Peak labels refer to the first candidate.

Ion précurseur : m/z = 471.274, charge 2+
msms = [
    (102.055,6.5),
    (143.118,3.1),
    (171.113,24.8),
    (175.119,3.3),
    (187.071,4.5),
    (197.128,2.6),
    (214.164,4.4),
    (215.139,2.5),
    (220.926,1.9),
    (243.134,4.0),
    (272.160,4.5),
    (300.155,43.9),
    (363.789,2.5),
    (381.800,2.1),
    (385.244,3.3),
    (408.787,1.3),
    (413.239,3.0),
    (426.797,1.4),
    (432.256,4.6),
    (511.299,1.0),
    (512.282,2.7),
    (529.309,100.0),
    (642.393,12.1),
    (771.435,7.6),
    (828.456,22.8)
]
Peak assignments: 529.309 y5, 300.155 b3, 171.113 b2, 828.456 y8, 642.393 y6, 771.435 y7, 102.055 immonium E, 432.256 y4, 187.071 GE internal, 272.160 a3, 243.134 EL internal, 175.119 y1, 385.244 a4, 143.118 a2, 413.239 b4, 512.282 y5-NH3, 215.139 EL-CO internal, 511.299 y5-H2O
Candidates:
1. LGELPGLSR (0.99)
Calculated mass: 940.5342 Da | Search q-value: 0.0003 | Protein match: Small ribosomal subunit protein uS4 (rpsD, P48939) | Location: 15-23 | Species: Synechocystis sp. | Residues the ladder does not order: G6-S8

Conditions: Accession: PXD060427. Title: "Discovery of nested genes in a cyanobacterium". Organism of origin: Synechocystis sp. PCC 6803. The sample: strain: PCC 6803 wild type; material: cells; genotype: wild type carrying rhamnose-inducible FLAG-tagged protein plasmid; medium: CD medium, high-density cultivation; time: 24 h after rhamnose induction; extract: anti-FLAG co-immunoprecipitation eluate. The protease here was trypsin. The measurements were made on Q Exactive HF. The software merged each recognised isotope cluster into one peak at charge 1.